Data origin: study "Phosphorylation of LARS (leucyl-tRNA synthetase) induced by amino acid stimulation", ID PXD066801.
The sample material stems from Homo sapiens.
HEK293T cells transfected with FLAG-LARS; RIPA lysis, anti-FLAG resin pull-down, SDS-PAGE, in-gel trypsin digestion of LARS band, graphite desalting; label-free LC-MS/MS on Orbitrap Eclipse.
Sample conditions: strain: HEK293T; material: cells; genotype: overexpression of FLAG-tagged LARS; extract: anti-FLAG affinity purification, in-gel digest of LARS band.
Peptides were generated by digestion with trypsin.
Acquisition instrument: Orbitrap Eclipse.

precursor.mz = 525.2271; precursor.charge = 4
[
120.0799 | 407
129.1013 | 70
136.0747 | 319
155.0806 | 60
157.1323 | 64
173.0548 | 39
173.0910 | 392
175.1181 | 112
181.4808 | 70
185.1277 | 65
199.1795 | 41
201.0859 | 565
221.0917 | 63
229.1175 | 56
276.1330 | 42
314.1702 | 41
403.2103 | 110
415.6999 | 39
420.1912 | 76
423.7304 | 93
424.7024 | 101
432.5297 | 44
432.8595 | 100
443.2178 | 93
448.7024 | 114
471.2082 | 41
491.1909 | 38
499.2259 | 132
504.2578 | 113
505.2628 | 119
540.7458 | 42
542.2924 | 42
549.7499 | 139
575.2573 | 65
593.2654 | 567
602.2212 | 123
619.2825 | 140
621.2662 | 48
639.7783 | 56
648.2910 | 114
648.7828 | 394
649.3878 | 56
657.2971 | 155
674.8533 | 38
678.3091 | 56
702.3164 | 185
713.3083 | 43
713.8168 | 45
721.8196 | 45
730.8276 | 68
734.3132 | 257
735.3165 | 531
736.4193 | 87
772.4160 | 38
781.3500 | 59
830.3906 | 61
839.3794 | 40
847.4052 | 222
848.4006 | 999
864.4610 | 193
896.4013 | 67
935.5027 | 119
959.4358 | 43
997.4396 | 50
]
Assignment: YGDGGSTFQSTTGHC[Carbamidomethyl]VHMR (confidence 0.99)
Formula: C86H128N28O30S2; Mass error: +0.0 ppm; Cleavages seen: 12 of 18; Species: Homo sapiens; Order not fixed by the main ion series: Y1-G2, D3-S6, C15-V16, H17-M18
Peak assignments:
120.08 imm(F)
136.07 imm(Y)
175.12 y1
221.09 b2
420.19 y6^2+
443.22 y3
448.70 y7^2+
499.23 y8^2+
540.75 y9-H2O^2+
549.75 y9^2+
593.27 y10^2+
648.29 y11-H2O^2+
648.78 y11-NH3^2+
657.30 y11^2+
702.32 y5
721.82 y12-H2O^2+
730.83 y12^2+
781.35 y13^2+
839.38 y6
896.40 y7
997.44 y8
Probably co-isolated: AELDDTPMR (2+), giving b2 201.09, b3 314.17, y3 403.21, y4 504.26, y5 619.28, y6 734.31